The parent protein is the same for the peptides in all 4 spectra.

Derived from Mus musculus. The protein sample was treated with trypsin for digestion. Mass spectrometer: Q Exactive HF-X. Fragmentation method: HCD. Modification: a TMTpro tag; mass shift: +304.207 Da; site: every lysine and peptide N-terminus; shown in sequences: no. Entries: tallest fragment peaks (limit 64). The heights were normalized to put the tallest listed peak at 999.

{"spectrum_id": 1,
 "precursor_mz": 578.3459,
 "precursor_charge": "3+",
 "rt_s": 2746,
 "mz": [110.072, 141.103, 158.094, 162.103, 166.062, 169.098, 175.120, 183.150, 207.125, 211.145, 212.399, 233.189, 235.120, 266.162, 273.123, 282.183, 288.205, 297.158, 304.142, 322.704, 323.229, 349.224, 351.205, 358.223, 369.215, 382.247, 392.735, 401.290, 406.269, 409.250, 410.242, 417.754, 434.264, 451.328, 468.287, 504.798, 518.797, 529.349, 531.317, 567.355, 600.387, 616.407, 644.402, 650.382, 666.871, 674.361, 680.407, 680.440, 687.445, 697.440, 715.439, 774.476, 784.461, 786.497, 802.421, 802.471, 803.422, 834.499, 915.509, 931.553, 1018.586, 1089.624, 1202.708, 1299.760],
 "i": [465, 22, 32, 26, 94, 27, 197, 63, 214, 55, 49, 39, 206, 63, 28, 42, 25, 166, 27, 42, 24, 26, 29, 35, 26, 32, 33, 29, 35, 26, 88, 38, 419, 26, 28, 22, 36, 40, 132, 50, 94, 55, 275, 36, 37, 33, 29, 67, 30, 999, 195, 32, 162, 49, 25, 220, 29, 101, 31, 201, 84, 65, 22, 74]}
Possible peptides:
- EPLASPHPAQLLR | 0.99
Peak identities: Imm-H = 110.072, int(PA-CO) = 141.103, y1-NH3+ = 158.094, int(PA) = 169.098, y1+ = 175.120, int(PL-CO) = 183.150, int(PH-CO) = 207.125, int(PL) = 211.145, int(PH) = 235.120, int(PLA) = 282.183, y2+ = 288.205, int(PAQ) = 297.158, y6++ = 349.224, int(PLAS) = 369.215, y3+ = 401.290, a1+ = 406.269, int(PAQL) = 410.242, y7++ = 417.754, b1+ = 434.264, b7++ = 518.797, y4+ = 529.349, b2+ = 531.317, y5+ = 600.387, a3+ = 616.407, b3+ = 644.402, y12++ = 650.382, b10++ = 666.871, y6-NH3+ = 680.407, a4+ = 687.445, y6+ = 697.440, b4+ = 715.439, a5+ = 774.476, b5-H2O+ = 784.461, b5+ = 802.471, y7+ = 834.499, y8+ = 931.553, y9+ = 1018.586, y10+ = 1089.624, y11+ = 1202.708, y12+ = 1299.760

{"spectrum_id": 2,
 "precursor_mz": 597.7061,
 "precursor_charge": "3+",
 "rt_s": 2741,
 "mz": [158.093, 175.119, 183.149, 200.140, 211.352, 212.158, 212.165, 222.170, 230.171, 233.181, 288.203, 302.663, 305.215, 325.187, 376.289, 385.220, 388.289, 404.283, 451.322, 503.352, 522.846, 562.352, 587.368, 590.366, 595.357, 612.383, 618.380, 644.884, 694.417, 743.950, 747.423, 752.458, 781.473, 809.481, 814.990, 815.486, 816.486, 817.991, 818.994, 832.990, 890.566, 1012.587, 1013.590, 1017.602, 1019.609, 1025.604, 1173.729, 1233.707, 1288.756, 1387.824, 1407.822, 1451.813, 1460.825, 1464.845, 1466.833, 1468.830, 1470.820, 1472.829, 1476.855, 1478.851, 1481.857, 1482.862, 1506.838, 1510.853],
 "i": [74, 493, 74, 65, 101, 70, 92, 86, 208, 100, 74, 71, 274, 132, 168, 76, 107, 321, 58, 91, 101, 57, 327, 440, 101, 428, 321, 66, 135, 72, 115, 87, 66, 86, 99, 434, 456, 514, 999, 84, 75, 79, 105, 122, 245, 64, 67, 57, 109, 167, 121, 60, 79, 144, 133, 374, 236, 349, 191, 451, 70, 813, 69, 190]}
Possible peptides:
- VVDEKPLNIR | 0.99
Peak identities: y1-NH3+ = 158.093, y1+ = 175.119, y2+ = 288.203, tag ion = 305.215, int(PLN) = 325.187, a1+ = 376.289, y3-NH3+ = 385.220, b1+ = 404.283, b2+ = 503.352, y6++ = 522.846, y7++ = 587.368, b5++ = 590.366, y5-NH3+ = 595.357, y5+ = 612.383, b3+ = 618.380, y8++ = 644.884, y9++ = 694.417, b8-NH3++ = 743.950, b4+ = 747.423, b8++ = 752.458, y7+ = 1173.729, y8+ = 1288.756, y9+ = 1387.824

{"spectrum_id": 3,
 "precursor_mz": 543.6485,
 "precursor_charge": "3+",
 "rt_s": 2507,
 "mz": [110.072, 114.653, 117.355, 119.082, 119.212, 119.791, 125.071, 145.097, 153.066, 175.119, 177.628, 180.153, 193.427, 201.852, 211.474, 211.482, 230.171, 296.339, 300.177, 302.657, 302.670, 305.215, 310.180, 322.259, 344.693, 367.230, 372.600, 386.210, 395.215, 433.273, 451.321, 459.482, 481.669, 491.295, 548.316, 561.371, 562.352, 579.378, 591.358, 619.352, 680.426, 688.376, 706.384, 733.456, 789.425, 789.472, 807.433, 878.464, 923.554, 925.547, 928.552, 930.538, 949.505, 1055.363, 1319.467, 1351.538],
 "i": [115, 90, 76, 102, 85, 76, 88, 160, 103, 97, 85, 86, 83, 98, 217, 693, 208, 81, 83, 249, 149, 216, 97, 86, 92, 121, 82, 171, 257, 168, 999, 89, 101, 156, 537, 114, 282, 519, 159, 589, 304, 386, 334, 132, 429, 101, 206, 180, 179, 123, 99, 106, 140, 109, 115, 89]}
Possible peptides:
- WGASTAATQK | 0.99
Peak identities: tag ion = 305.215, y4-H2O++ = 367.230, y1+ = 451.321, b1+ = 491.295, b2+ = 548.316, y2-H2O+ = 561.371, y2-NH3+ = 562.352, y2+ = 579.378, a3+ = 591.358, b3+ = 619.352, y3+ = 680.426, b4-H2O+ = 688.376, b4+ = 706.384, y4-H2O+ = 733.456, b5-H2O+ = 789.425, b5+ = 807.433, b6+ = 878.464, y6+ = 923.554, b7+ = 949.505

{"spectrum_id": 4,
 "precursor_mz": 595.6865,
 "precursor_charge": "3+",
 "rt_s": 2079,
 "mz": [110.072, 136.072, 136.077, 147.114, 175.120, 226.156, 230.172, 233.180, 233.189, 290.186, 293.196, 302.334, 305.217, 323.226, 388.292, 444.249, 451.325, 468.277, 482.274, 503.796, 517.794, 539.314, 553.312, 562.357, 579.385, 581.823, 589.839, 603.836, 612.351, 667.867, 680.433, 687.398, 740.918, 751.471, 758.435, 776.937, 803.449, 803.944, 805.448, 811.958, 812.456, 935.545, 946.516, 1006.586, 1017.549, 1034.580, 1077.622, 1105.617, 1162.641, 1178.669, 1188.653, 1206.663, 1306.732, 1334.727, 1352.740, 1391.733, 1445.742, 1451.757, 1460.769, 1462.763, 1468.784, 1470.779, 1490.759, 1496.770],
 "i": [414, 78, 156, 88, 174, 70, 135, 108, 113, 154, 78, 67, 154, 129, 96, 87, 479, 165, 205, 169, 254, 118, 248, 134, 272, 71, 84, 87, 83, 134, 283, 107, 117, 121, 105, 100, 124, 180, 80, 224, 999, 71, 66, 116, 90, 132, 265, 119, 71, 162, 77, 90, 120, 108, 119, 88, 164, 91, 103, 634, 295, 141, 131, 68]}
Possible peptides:
- RWGASTAATQK | 0.99
Peak identities: tag ion = 305.217, y1+ = 451.325, b6++ = 482.274, b7++ = 517.794, b8++ = 553.312, y2-NH3+ = 562.357, y2+ = 579.385, b9++ = 603.836, b10++ = 667.867, y3+ = 680.433, b3-NH3+ = 687.398, y4+ = 751.471, b4-NH3+ = 758.435, b6-NH3+ = 946.516, a7+ = 1006.586, b7-NH3+ = 1017.549, b7+ = 1034.580, a8+ = 1077.622, b8+ = 1105.617, a9+ = 1178.669, b9-H2O+ = 1188.653, b9+ = 1206.663, y10-H2O+ = 1306.732, b10+ = 1334.727

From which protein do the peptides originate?
Apoptotic chromatin condensation inducer in the nucleus (Acin1, Q9JIX8).

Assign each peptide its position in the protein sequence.
VVDEKPLNIR (322-331), EPLASPHPAQLLR (464-476), RWGASTAATQK (850-860), WGASTAATQK (851-860).

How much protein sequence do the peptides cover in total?
The peptides cover 34 of the 1338 residues, i.e. 3%.